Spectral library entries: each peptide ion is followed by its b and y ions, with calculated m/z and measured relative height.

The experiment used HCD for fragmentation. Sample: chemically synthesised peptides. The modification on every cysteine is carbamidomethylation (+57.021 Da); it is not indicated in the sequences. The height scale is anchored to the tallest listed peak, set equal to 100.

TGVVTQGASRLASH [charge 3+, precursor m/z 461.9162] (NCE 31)
156.077 [78] y1
159.076 [35] b2
243.109 [18] y2
258.145 [37] b3
314.146 [3] y3
357.213 [5] b4
371.204 [1] y7++
399.714 [12] y8++
427.230 [2] y4
463.744 [28] y9++
514.268 [100] y10++
563.802 [70] y11++
583.331 [2] y5
613.336 [12] y12++
641.847 [15] y13++
643.341 [2] b7
670.363 [9] y6
714.378 [3] b8
741.400 [6] y7
798.422 [39] y8
926.480 [11] y9
1027.528 [9] y10
1070.595 [2] b11

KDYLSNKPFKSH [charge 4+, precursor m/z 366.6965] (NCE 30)
156.077 [42] y1
243.109 [31] y2
244.129 [26] b2
286.492 [1] y7+++
308.166 [11] y5++
315.503 [8] y8+++
316.171 [1] b8+++
353.198 [3] y9+++
371.204 [14] y3
372.214 [22] y6++
407.193 [100] b3
425.227 [1] b7++
429.235 [16] y7++
472.751 [78] y8++
473.753 [10] b8++
518.272 [7] y4
520.277 [9] b4
529.293 [8] y9++
615.325 [62] y5
743.420 [4] y6

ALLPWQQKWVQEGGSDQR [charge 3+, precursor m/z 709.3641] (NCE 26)
175.119 [3] y1
185.128 [31] b2
298.213 [13] b3
303.178 [8] y2
438.694 [4] y8++
505.237 [1] y4
562.258 [5] y5
576.322 [3] b9++
619.279 [19] y6
625.856 [1] b10++
645.315 [4] y11++
748.322 [13] y7
773.374 [8] y13++
866.414 [11] y14++
876.381 [16] y8
914.940 [100] y15++
965.557 [3] b8
971.482 [11] y16++
975.449 [5] y9
1161.528 [1] y10

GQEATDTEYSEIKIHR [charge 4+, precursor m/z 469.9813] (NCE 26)
175.119 [11] y1
186.087 [19] b2
312.178 [6] y2
315.130 [6] b3
333.724 [9] y5++
349.198 [5] y8+++
386.167 [4] b4
398.245 [5] y6++
425.262 [11] y3
425.895 [6] y10+++
441.761 [38] y7++
464.237 [8] y11+++
487.215 [2] b5
523.293 [100] y8++
553.357 [10] y4
587.814 [38] y9++
602.242 [5] b6
638.338 [27] y10++
666.441 [7] y5
695.852 [17] y11++
703.289 [4] b7
746.376 [8] y12++
795.484 [3] y6
882.516 [6] y7
1045.579 [1] y8

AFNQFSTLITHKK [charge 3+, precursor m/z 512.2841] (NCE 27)
147.113 [5] y1
219.113 [20] b2
257.161 [2] y4++
275.208 [4] y2
313.703 [1] y5++
333.156 [2] b3
370.245 [1] y6++
412.267 [4] y3
461.214 [2] b4
464.285 [7] y8++
537.819 [18] y9++
601.848 [12] y10++
608.283 [1] b5
626.398 [9] y5
658.870 [100] y11++
732.404 [14] y12++
739.482 [5] y6
796.362 [1] b7
840.530 [4] y7
927.562 [8] y8
1074.631 [10] y9

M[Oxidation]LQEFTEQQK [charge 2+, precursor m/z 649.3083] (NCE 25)
147.113 [15] y1
261.127 [79] b2
275.171 [15] y2
389.185 [59] b3
390.698 [3] y6++
403.230 [17] y3
518.228 [29] b4
519.249 [15] y8++
532.273 [26] y4
575.791 [4] y9++
633.320 [60] y5
665.296 [13] b5
766.344 [7] b6
780.389 [62] y6
895.387 [5] b7
909.431 [92] y7
1023.445 [4] b8
1037.490 [100] y8
1150.574 [12] y9
1151.504 [3] b9

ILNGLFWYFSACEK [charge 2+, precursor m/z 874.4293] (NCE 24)
147.113 [3] y1
227.175 [22] b2
276.155 [3] y2
341.218 [8] b3
398.240 [29] b4
436.186 [13] y3
507.223 [12] y4
511.324 [11] b5
594.255 [21] y5
658.392 [7] b6
741.324 [38] y6
761.345 [8] y12++
817.887 [6] y13++
844.472 [6] b7
904.387 [58] y7
1007.535 [2] b8
1090.466 [79] y8
1237.535 [100] y9
1350.619 [8] y10
1407.640 [11] y11
1521.683 [16] y12

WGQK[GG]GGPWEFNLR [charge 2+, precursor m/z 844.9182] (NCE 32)
175.119 [8] y1
244.108 [3] b2
288.203 [6] y2
372.167 [7] b3
402.246 [10] y3
549.314 [26] y4
614.305 [8] b4
659.339 [7] y10++
671.326 [3] b5
678.357 [19] y5
723.368 [2] y11++
728.347 [4] b6
751.879 [3] y12++
864.436 [4] y6
961.489 [35] y7
1018.510 [37] y8
1075.532 [100] y9
1140.522 [2] b9
1317.670 [24] y10
1502.750 [6] y12